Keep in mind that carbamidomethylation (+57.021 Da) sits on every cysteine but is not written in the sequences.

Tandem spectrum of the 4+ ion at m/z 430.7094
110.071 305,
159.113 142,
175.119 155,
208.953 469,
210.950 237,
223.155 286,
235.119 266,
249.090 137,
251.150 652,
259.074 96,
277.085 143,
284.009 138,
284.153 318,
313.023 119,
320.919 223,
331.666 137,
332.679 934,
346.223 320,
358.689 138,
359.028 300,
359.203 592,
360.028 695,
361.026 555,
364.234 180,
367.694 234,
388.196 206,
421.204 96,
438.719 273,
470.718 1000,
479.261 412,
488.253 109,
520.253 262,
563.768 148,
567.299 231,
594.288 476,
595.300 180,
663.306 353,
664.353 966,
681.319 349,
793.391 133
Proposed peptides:
1. HLLDDSVM[Oxidation]EPHAPSR (prob. 99%)
Modifications: oxidation on M8; Theoretical neutral mass: 1718.8046 Da; Precursor error: +2.2 ppm; Matched intensity: 72%; Backbone bonds with an ion: 11 of 14; Protein match: Ras-specific guanine nucleotide-releasing factor RalGPS2 (RALGPS2, Q86X27)
Ions assigned:
* 110.071 = Imm-H
* 175.119 = y1
* 223.155 = a2
* 235.119 = int. PH
* 249.090 = int. M[Oxidation]E-CO
* 251.150 = b2
* 259.074 = int. M[Oxidation]E-H2O
* 277.085 = int. M[Oxidation]E
* 284.153 = y5++
* 332.679 = y6++
* 346.223 = b3-H2O
* 359.203 = y3
* 364.234 = b3
* 388.196 = y7-H2O++
* 438.719 = y8-CH4SO++
* 470.718 = y8++
* 479.261 = b4
* 488.253 = y9-CH4SO++
* 520.253 = y9++
* 563.768 = y10++
* 567.299 = y5
* 594.288 = b5
* 663.306 = b6-H2O
* 664.353 = y6
* 681.319 = b6
* 793.391 = y7

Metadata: Sample organism: Homo sapiens. Proteolysis was carried out with trypsin. Fragmentation by HCD.